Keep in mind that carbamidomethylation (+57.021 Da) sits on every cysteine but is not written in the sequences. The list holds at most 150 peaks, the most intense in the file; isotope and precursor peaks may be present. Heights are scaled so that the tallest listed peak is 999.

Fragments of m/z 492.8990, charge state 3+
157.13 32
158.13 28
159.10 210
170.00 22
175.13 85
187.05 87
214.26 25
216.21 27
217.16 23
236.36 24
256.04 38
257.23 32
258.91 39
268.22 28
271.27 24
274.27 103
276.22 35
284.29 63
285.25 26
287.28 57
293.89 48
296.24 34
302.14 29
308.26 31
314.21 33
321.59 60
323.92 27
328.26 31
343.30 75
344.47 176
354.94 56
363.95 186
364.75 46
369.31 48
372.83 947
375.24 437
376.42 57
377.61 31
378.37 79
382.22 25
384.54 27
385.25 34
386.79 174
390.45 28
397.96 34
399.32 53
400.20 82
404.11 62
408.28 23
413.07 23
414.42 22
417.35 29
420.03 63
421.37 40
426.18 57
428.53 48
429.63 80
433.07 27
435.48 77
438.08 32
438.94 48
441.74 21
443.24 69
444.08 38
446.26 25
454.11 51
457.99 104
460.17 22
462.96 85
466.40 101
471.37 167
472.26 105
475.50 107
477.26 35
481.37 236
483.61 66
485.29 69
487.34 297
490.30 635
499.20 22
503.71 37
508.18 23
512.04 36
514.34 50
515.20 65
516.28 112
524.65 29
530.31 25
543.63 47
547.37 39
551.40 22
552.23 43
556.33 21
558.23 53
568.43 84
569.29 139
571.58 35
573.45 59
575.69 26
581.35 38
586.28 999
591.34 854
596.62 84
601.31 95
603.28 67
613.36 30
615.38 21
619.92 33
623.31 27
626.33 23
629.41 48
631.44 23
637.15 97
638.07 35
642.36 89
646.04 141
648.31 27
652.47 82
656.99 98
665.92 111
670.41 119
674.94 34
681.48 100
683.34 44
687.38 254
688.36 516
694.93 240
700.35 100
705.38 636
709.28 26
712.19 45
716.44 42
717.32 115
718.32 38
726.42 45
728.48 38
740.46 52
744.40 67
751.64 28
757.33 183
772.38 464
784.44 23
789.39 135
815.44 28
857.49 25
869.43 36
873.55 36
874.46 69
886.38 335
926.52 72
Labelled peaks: 159.10: W immonium; 175.13: y1; 187.05: b2; 274.27: y2; 375.24: y3; 376.42: y3 M+1; 386.79: b6^2; 471.37: b4; 490.30: y4; 569.29: b5-17; 586.28: b5; 591.34: y5; 646.04: y10^2; 687.38: y6-18; 688.36: y6-17; 705.38: y6; 772.38: b6; 886.38: b7
Potential peptides:
1. ADRQDWNTDTVR (almost certain, 99%)
Mods: none
Formula: C60H93N21O23
Calculated mass: 1475.6753 Da
Bonds covered: 9 of 11
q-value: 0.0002
Measured neutral mass: 1475.675 Da

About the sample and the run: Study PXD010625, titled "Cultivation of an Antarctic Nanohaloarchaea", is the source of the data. Proteins were proteolysed with trypsin. Analysis was carried out on Orbitrap Fusion Lumos. Fragment masses are of low resolution, good to about 0.5 m/z.